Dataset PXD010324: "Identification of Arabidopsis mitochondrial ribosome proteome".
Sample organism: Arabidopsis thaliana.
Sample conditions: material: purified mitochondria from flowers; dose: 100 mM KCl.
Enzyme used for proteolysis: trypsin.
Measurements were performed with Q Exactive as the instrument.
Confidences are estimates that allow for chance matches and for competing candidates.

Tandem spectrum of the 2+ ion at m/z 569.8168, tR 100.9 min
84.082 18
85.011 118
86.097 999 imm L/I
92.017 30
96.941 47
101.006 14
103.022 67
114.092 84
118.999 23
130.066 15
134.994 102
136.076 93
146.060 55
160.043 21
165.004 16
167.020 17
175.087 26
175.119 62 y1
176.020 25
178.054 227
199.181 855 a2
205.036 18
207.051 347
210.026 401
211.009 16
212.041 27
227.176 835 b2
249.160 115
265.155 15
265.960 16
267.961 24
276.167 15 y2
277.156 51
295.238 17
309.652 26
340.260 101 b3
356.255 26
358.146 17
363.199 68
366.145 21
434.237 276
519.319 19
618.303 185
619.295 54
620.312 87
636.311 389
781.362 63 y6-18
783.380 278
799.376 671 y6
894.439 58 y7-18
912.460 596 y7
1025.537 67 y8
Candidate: ILLFTQM(+15.99)TR
Reliability: 90%
Modified residues: oxidation on M7
Chemical formula: C51H87N13O14S
Monoisotopic mass: 1137.6216 Da
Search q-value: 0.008
Protein match: DNA helicase (AT9943_LOCUS19558, A0A7G2F8S7)
Species: Arabidopsis thaliana
Residues the ladder does not order: F4-M7